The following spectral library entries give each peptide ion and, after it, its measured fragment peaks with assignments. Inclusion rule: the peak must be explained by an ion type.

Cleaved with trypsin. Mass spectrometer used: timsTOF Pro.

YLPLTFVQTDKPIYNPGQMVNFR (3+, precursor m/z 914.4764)
249.158 2 (a2)
277.153 1 (b2)
312.190 1 (PLT internal)
374.202 1 (b3)
459.257 1 (PLTF internal)
588.337 2 (b5)
666.333 1 (y5)
717.393 2 (b6-H2O)
834.473 1 (b7)
851.417 2 (y7)
948.468 13 (y8)
1062.512 5 (y9)
1403.756 3 (b12)
1435.718 3 (y12)
1563.812 1 (y13)
1679.904 1 (b14)
1779.879 3 (y15)
1793.948 3 (b15)
1907.938 5 (y16)
2007.003 11 (y17)
2154.073 9 (y18)
2368.213 4 (y20)
2447.237 3 (y21-H2O)
2448.246 11 (y21-NH3)
2465.259 100 (y21)
2578.348 3 (y22)
2741.404 12 (prec)
Match confidence: 0.99